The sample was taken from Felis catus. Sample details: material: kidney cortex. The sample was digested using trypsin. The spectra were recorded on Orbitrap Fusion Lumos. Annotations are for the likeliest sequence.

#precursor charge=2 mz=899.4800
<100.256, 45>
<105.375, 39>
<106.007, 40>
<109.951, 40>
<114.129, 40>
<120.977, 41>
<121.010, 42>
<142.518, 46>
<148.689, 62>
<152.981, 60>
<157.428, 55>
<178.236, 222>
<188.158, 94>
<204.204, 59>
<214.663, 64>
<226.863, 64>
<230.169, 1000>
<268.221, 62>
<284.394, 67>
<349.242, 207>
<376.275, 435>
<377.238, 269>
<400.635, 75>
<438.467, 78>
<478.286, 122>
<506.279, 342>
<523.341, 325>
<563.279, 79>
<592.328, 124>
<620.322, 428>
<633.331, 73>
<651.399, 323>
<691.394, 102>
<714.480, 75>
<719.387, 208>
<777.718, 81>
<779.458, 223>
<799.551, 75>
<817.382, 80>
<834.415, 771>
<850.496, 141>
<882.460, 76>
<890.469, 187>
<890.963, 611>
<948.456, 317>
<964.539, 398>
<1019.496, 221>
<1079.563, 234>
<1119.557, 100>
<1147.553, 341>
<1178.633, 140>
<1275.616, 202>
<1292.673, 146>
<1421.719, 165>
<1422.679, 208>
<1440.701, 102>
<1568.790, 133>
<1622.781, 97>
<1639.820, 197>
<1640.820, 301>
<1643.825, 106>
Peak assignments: tag ion (230.17), b5 (834.42), precursor-NH3 2+ (890.96), y1 (376.28), b3 (620.32), y6 (964.54), b2 (506.28), b8 (1147.55), y2 (523.34), y3 (651.40), b6 (948.46), b1 (377.24), y7 (1079.56), y4 (779.46), b7 (1019.50), b4 (719.39), b10 (1422.68), a1 (349.24), b9 (1275.62), precursor-H2O 2+ (890.47), y10 (1421.72), y9 (1292.67), y5 (850.50), y8 (1178.63), a3 (592.33), a2 (478.29), a4 (691.39), a8 (1119.56), b5-NH3 (817.38)
Peptide: (+229.16)-FENVDNAQQFK(+229.16)
Confidence: 0.99
Theoretical neutral mass: 1796.9463 Da
Error: -0.5 ppm
Cleavages seen: 10 of 10
Source protein: heme oxygenase (biliverdin-producing) (HMOX2, A0ABI7WGS2)
Measured neutral mass: 1796.945 Da
Residues the ladder does not order: none